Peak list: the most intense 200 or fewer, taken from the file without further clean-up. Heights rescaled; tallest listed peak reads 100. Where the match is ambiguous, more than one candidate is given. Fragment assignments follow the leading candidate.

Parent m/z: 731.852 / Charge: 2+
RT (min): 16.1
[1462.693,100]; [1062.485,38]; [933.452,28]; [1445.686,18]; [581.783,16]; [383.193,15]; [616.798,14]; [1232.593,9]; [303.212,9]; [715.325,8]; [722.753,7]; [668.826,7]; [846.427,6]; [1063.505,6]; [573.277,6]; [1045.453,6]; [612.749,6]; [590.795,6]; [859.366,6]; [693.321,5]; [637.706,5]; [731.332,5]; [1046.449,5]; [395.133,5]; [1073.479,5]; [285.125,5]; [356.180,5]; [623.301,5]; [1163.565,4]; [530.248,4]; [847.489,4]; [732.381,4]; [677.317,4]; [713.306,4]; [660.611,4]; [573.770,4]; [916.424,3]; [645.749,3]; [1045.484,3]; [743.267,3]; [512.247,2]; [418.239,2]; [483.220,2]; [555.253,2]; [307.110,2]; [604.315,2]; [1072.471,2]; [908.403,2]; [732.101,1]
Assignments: 303.21 [y2]; 418.24 [y3]; 604.32 [y4]; 846.43 [y6]; 933.45 [y7]; 1062.49 [y8]; 1232.59 [y10]; 616.80 [y10++]; 530.25 [b5]; 859.37 [b8]; 1045.45 [b9]; 916.42 [y7-NH3]; 383.19 [b4-H2O]; 713.31 [b7-H2O]; 1046.45 [b9 isotope]
Best match: ETAVESNQWDKR (0.99)
Bond coverage: 7 of 11
Source protein: Semaphorin-3D-like (SEMA3D, A0AAD8CXV4)
Observed mass: 1461.689 Da
Residues whose order the peaks leave open: E1-T2, A3-V4, N7-Q8, K11-R12

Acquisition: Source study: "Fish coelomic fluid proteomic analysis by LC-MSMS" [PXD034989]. Digested with trypsin. Acquired on timsTOF Pro.